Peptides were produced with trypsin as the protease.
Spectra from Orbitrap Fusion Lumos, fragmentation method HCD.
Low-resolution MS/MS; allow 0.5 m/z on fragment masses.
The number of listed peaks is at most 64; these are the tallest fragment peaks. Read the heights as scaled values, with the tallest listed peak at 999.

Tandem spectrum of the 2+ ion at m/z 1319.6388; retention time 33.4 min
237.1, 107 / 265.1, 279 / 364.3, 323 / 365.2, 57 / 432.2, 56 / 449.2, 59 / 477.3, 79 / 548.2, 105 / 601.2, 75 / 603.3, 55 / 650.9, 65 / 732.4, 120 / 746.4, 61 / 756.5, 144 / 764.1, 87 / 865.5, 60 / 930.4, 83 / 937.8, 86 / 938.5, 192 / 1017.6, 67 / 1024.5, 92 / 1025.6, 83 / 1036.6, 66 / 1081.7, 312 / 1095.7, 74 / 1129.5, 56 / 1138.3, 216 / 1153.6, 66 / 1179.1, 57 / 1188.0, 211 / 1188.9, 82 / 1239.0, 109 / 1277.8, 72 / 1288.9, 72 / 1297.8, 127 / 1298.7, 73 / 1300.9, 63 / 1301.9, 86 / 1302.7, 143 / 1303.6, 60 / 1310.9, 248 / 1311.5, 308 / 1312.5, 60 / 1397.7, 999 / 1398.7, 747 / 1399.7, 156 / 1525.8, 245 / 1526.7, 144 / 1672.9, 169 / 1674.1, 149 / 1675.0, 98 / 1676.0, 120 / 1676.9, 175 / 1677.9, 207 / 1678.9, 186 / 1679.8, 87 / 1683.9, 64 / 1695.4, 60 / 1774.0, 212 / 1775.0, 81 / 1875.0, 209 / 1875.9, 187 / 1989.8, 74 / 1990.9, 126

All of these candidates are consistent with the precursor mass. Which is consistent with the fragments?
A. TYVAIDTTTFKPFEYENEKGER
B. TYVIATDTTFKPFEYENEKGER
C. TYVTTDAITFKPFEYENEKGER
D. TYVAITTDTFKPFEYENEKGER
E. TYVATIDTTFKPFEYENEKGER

Which one? B, TYVIATDTTFKPFEYENEKGER.

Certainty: 0.99
Annotated peaks: a2 at 237.1 | b2 at 265.1 | b3 at 364.3 | b3 13C at 365.2 | a4 at 449.2 | b4 at 477.3 | y6 at 732.4 | b7-H2O at 746.4 | b8 at 865.5 | y8 at 1024.5 | y18^2+ at 1081.7 | b10-H2O at 1095.7 | y19^2+ at 1138.3 | y9 at 1153.6 | y20^2+ at 1188.0 | precursor-H2O^2+ at 1310.9 | precursor-NH3^2+ at 1311.5 | y11 at 1397.7 | y11 13C at 1398.7 | y12 at 1525.8 | y12 13C at 1526.7 | y13 at 1672.9 | y13 13C at 1674.1 | y14 at 1774.0 | y14 13C at 1775.0 | y15 at 1875.0 | y15 13C at 1875.9